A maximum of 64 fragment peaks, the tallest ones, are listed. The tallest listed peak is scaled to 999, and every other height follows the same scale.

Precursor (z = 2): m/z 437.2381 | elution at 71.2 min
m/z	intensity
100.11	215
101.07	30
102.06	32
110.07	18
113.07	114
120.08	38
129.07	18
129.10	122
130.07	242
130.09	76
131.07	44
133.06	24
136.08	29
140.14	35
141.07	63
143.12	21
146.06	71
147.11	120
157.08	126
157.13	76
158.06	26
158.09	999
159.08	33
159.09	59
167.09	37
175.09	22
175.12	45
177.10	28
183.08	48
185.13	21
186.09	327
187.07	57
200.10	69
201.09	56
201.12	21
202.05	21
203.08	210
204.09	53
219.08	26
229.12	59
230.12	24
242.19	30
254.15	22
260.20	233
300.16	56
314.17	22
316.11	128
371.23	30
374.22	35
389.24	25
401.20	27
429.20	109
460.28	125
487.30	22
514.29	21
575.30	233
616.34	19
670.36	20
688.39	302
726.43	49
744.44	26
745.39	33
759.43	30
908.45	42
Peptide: [Carbamidomethyl]-GALDAELK (85%); none of these (15%)
Formula: C37H64N10O14
Matched intensity: 62%
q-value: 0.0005
Protein match: Keratin, type II cytoskeletal 78 (KRT78, Q8N1N4)
Protein positions: 181-188
Organism: Homo sapiens
Neutral mass: 872.462 Da
Ions assigned:
100.11	215	?
101.07	30	?
102.06	32	immonium E
110.07	18	?
113.07	114	?
120.08	38	?
129.07	18	?
129.10	122	y1-H2O+
130.07	242	?
130.09	76	y1-NH3+
131.07	44	?
133.06	24	?
136.08	29	?
140.14	35	?
141.07	63	?
143.12	21	?
146.06	71	?
147.11	120	y1+
157.08	126	?
157.13	76	int AL-CO
158.06	26	?
158.09	999	a2+
159.08	33	int DA-CO
159.09	59	?
167.09	37	?
175.09	22	?
175.12	45	?
177.10	28	?
183.08	48	int AE-H2O
185.13	21	int AL
186.09	327	b2+
187.07	57	int DA
200.10	69	?
201.09	56	int AE
201.12	21	int LD-CO
202.05	21	?
203.08	210	?
204.09	53	?
219.08	26	?
229.12	59	int LD
230.12	24	?
242.19	30	y2-H2O+
254.15	22	?
260.20	233	y2+
300.16	56	int ALD
314.17	22	int AEL
316.11	128	int DAE
371.23	30	y3-H2O+
374.22	35	?
389.24	25	y3+
401.20	27	?
429.20	109	int LDAE
460.28	125	y4+
487.30	22	?
514.29	21	?
575.30	233	y5+
616.34	19	?
670.36	20	?
688.39	302	y6+
726.43	49	?
744.44	26	?
745.39	33	?
759.43	30	y7+
908.45	42	?

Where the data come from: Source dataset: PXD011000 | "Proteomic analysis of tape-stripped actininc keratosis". Sample origin: Homo sapiens. Experimental condition: material: skin stratum corneum (tape strip); clinical group: normal skin. Digestion protease: trypsin. Mass spectrometer Q Exactive, fragmentation HCD.